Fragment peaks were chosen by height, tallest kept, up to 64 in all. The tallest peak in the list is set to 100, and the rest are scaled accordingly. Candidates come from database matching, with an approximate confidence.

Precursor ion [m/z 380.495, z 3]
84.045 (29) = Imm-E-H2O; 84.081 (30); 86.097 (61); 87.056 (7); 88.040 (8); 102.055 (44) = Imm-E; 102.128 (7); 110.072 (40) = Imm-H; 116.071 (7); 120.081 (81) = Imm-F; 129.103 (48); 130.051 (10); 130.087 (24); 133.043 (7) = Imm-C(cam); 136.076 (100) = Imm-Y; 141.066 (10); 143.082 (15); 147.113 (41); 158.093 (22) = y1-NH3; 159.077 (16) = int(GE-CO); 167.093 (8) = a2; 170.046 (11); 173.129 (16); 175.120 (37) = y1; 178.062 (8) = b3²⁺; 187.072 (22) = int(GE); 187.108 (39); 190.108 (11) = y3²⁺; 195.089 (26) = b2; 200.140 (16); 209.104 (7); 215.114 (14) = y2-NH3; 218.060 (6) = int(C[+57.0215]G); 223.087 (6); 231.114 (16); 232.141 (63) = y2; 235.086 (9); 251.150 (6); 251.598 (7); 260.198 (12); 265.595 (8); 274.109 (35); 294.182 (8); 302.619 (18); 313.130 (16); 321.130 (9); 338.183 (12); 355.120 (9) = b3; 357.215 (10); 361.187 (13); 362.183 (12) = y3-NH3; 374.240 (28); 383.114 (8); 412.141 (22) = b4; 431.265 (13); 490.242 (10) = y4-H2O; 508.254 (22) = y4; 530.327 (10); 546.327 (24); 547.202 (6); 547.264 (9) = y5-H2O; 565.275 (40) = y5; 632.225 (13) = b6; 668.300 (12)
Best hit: GHC[+57.0215]GYGEFGR
Estimated confidence: very strong, 99%
Other contenders: none close
Mods: carbamidomethylation on C3
Chemical formula: C48H66N16O15S
Calculated monoisotopic mass: 1138.4614 Da
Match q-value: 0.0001
Neutral mass: 1138.463 Da
Order not fixed by the main ion series: G1-H2

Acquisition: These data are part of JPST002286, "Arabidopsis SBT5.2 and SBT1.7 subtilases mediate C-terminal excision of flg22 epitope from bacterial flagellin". Conditions of this sample: organism: Arabidopsis thaliana; strain: Columbia; material: submerged culture medium; genotype: wild type; medium: B5 liquid medium with 1% sucrose; extract: Lys-C/trypsin digest. Cleaved with trypsin. Fragmentation by HCD; spectra measured on Q Exactive.